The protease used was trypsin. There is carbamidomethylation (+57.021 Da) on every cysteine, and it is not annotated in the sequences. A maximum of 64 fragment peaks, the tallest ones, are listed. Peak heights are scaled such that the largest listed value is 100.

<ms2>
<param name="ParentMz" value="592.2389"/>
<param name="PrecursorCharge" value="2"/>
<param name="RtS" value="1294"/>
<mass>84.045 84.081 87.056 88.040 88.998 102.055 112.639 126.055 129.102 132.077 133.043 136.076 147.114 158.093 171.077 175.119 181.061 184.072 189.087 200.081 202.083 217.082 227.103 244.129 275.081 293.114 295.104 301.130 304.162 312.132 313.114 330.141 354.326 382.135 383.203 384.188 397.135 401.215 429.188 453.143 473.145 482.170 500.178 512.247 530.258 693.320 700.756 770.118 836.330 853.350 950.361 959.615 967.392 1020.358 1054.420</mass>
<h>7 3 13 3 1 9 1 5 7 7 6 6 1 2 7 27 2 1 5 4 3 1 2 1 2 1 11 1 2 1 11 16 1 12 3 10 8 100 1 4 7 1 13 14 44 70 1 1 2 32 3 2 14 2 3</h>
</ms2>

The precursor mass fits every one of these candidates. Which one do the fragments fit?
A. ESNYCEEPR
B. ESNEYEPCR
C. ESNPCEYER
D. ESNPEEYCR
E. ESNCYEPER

Best fit: E
Matched b and y ions: 7 for A, 5 for B, 6 for C, 5 for D and 9 for E.

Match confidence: 0.99
Peak labels:
ion	m/z
imm. E-H2O	84.045
imm. N	87.056
a1	102.055
imm. C(cam)	133.043
imm. Y	136.076
y1-NH3	158.093
y1	175.119
SN-H2O internal	184.072
a2	189.087
SN internal	202.083
b2	217.082
EP internal	227.103
NC internal	275.081
YE internal	293.114
y2	304.162
b3-H2O	313.114
y3-H2O	383.203
y3-NH3	384.188
y3	401.215
CYE internal	453.143
b4-H2O	473.145
y4-H2O	512.247
y4	530.258
y5	693.320
y6-NH3	836.330
y6	853.350
y7-NH3	950.361
y7	967.392
y8	1054.420